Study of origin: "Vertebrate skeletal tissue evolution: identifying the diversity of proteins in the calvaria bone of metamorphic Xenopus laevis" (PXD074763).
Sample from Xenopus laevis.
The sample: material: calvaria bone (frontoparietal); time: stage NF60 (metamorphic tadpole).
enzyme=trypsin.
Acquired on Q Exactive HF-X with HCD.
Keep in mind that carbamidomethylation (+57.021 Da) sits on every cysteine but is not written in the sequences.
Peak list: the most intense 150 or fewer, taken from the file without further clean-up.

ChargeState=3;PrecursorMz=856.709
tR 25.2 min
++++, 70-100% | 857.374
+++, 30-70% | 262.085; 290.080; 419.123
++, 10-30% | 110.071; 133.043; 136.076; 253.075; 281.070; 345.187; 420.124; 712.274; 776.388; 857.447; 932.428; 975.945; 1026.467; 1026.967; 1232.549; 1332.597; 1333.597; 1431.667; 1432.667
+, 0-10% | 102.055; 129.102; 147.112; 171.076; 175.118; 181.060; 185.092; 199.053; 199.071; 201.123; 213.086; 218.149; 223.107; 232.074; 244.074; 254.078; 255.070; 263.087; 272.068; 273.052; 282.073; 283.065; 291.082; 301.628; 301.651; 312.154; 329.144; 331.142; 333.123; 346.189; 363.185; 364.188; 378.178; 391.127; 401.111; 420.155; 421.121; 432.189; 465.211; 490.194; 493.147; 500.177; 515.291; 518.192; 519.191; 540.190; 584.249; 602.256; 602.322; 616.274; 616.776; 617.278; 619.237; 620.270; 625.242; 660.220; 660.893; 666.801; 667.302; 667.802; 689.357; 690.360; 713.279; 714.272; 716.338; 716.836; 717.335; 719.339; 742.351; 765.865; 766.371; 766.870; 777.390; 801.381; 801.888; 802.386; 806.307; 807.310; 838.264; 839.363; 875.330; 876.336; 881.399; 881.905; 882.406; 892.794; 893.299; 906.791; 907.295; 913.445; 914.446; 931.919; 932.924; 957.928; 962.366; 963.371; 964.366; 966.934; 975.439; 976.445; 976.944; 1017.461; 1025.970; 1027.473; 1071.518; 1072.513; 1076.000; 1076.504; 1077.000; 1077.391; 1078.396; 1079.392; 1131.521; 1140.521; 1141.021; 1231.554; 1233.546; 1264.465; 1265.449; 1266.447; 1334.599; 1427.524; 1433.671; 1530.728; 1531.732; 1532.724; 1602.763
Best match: CEEVTSTCAVVTCGTHSSSGLP[Oxidation]GR
Confidence in the match: 0.75
Alternative assignments: none of these (confidence 0.25)
Observed mass: 2567.105 Da
Peak assignments: 419.123 (b3), 290.080 (b2), 262.085 (a2), 345.187 (y3), 1333.597 (y13 M+1), 1332.597 (y13), 133.043 (a1), 110.071 (imm H), 1432.667 (y14 M+1), 420.124 (b3 M+1), 1431.667 (y14), 776.388 (y8), 1232.549 (y12 M+1), 881.905 (y17^2+ M+1), 1231.554 (y12), 666.801 (y13^2+), 1334.599 (y13 M+2), 1071.518 (y11), 913.445 (y9), 518.192 (b4), 1433.671 (y14 M+2), 1072.513 (y11 M+1), 716.836 (y14^2+ M+1), 667.302 (y13^2+ M+1), 882.406 (y17^2+ M+2), 766.371 (y15^2+ M+1), 914.446 (y9 M+1), 801.888 (y16^2+ M+1), 716.338 (y14^2+), 689.357 (y7), 777.390 (y8 M+1), 1025.970 (y20^2+), 333.123 (int. TCA), 717.335 (y21^3+), 490.194 (a4), 346.189 (y3 M+1), 291.082 (b2 M+1), 515.291 (y5), 401.111 (b3-H2O), 765.865 (y15^2+), 881.399 (y17^2+), 171.076 (int. P[Oxidation]G), 331.142 (int. CAV), 975.439 (y19^2+), 201.123 (int. VT), 801.381 (y16^2+), 802.386 (y16^2+ M+2), 1017.461 (y20-NH3^2+), 500.177 (b4-H2O), 616.776 (y12^2+ M+1), 420.155 (int. STCA), 931.919 (y18^2+), 391.127 (a3), 766.870 (y15^2+ M+2), 263.087 (a2 M+1), 432.189 (int. TCAV), 807.310 (b7), 667.802 (y13^2+ M+2), 232.074 (int. CA), 272.068 (b2-H2O), 1233.546 (y12 M+2), 519.191 (b4 M+1), 175.118 (y1), 1131.521 (y22-NH3^2+), 616.274 (y12^2+), 1530.728 (y15), 617.278 (y12^2+ M+2), 619.237 (b5), 102.055 (imm E), 966.934 (y19-NH3^2+), 602.322 (y6), 690.360 (y7 M+1)